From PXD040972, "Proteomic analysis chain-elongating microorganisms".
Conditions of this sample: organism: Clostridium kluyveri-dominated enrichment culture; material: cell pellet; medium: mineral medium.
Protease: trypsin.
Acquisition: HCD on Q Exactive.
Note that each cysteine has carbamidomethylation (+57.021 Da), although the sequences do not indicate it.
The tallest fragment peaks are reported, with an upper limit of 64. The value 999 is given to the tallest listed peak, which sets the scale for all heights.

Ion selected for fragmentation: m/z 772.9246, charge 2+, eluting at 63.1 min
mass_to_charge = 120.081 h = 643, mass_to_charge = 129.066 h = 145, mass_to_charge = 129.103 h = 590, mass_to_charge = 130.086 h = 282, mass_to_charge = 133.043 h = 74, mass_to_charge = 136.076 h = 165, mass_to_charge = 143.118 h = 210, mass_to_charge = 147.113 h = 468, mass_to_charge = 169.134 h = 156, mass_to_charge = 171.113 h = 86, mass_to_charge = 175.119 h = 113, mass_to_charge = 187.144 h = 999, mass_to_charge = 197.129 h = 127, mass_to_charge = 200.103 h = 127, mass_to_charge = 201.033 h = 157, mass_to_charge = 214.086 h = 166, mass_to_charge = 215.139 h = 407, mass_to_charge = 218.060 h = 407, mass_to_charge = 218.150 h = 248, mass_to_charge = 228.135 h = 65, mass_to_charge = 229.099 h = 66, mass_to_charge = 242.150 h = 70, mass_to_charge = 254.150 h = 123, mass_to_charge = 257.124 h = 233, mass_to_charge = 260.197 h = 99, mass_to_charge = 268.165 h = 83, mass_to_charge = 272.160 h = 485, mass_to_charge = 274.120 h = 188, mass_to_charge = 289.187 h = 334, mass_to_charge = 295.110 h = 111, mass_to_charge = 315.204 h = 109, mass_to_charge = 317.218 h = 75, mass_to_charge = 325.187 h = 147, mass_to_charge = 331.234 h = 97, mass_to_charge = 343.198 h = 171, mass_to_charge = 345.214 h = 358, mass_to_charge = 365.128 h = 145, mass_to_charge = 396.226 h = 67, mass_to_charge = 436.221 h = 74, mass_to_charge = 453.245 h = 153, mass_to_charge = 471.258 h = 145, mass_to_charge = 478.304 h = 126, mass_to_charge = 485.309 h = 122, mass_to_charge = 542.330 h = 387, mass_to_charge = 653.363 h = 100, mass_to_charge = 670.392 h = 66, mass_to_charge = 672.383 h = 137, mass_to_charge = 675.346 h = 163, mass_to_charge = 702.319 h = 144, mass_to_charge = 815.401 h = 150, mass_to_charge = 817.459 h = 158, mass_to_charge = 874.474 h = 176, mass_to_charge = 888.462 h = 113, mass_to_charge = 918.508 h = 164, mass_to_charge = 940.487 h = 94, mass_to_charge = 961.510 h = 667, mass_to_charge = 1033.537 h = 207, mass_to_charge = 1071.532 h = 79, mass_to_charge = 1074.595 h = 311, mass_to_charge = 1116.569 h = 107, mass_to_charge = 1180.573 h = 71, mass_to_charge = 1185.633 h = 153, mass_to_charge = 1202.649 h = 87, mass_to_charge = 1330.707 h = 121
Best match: TLGAQISTTGHFAIK (very strong, 99%)
Mods: none | Elemental formula: C69H113N19O21 | Share of listed intensity explained: 61% | Cleavages seen: 11 of 14 | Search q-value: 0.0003 | Precursor neutral mass: 1543.835 Da | Stretches of unproven order: T1-L2, G10-H11
Identified fragments: 120.081 F immonium, 129.066 internal GA, 129.103 y1-H2O, 130.086 y1-NH3, 143.118 internal LG-CO, 147.113 y1, 171.113 internal LG, 187.144 a2, 197.129 b2-H2O, 200.103 internal AQ, 215.139 b2, 242.150 internal QI, 254.150 b3-H2O, 257.124 internal GAQ, 260.197 y2, 272.160 b3, 315.204 a4, 325.187 b4-H2O, 331.234 y3, 343.198 b4, 453.245 b5-H2O, 471.258 b5, 478.304 y4, 653.363 b7-H2O, 672.383 y6, 874.474 y8, 961.510 y9, 1074.595 y10, 1185.633 y11-NH3, 1202.649 y11, 1330.707 y13